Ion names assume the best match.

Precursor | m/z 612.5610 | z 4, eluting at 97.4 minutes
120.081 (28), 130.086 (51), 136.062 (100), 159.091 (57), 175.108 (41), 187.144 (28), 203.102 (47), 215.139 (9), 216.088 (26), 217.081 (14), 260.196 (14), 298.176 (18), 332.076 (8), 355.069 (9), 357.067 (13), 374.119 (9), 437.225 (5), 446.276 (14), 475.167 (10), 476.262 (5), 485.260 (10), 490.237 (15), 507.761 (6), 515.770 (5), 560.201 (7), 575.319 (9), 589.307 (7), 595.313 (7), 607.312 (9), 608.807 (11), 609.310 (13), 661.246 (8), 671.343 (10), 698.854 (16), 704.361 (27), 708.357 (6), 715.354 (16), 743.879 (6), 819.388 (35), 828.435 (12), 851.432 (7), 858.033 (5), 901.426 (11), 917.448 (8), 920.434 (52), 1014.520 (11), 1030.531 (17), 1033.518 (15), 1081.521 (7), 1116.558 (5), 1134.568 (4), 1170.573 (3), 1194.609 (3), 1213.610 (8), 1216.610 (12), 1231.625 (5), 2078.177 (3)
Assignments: [(260.196, "y2"), (446.276, "y3"), (575.319, "y4"), (704.361, "y5"), (819.388, "y6"), (920.434, "y7"), (1033.518, "y8"), (1134.568, "y9"), (1231.625, "y10"), (203.102, "b2"), (917.448, "b8"), (1030.531, "b9"), (515.770, "b9²⁺"), (1216.610, "b10"), (608.807, "b10²⁺"), (130.086, "y1-NH3"), (1116.558, "y9-H2O"), (1213.610, "y10-H2O"), (607.312, "y10-H2O²⁺"), (298.176, "b3-H2O"), (698.854, "b12-H2O²⁺"), (175.108, "a2"), (187.144, "internal TI-CO"), (215.139, "internal TI"), (217.081, "internal TD"), (374.119, "internal DEE"), (475.167, "internal TDEE"), (485.260, "internal PHHI"), (560.201, "internal DEEW"), (671.343, "internal PHHIW"), (159.091, "imm. W"), (609.310, "b10²⁺ isotope")]
Putative peptide: TTITEPHHIWPTLTDEEWIK, probability 0.99
Formula: C113H167N27O34 | Explained intensity: 64% | Bonds covered: 12 of 19 | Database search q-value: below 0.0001 | Source protein: Pre-mRNA-processing-splicing factor 8 (PRPF8, Q6P2Q9) | Organism: Homo sapiens | Residues the ladder does not order: I3-H8, I19-K20

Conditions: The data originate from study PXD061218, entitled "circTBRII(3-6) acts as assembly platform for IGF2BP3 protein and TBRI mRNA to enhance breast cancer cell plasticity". Derived from Homo sapiens. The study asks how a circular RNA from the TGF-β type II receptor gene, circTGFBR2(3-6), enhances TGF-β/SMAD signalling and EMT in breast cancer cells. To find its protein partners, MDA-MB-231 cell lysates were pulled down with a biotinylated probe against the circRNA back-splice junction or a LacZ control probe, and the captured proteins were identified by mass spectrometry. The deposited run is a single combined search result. The proteins had been digested by trypsin. Mass spectrometer: Orbitrap Exploris 480. Fragmentation method: HCD.